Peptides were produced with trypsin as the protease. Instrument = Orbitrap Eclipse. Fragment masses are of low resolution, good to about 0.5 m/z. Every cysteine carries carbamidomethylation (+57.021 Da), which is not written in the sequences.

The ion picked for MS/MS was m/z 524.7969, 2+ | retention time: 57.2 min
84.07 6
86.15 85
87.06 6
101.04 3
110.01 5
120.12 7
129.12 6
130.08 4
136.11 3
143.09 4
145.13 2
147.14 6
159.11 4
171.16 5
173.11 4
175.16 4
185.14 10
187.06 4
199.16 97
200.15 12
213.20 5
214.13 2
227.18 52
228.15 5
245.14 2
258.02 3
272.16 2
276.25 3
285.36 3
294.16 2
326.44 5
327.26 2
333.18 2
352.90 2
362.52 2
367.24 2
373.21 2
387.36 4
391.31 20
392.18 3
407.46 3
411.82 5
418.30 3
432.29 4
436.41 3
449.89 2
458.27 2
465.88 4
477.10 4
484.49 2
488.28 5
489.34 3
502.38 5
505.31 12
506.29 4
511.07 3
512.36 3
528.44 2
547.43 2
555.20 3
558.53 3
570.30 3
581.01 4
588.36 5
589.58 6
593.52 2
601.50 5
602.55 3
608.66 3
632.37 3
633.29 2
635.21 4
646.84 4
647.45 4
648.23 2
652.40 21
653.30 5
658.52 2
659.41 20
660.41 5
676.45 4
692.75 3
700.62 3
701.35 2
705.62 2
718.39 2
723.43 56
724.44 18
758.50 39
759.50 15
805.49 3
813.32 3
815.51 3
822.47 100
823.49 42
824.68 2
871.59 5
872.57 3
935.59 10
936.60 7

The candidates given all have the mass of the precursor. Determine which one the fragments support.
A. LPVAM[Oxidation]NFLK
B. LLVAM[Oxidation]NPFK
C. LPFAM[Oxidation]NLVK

Selected: B, LLVAM[Oxidation]NPFK. Totals of matched b and y ions: 4 for A, 13 for B and 2 for C.

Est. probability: 99%
Peak assignments:
120.12	imm. F
129.12	y1-H2O
147.14	y1
199.16	a2
227.18	b2
276.25	y2-H2O
294.16	y2
391.31	y3
392.18	y3 isotope
488.28	y4-NH3
505.31	y4
506.29	y4 isotope
652.40	y5
653.30	y5 isotope
658.52	b6
723.43	y6
724.44	y6 isotope
805.49	y7-NH3
822.47	y7
823.49	y7 isotope
935.59	y8
936.60	y8 isotope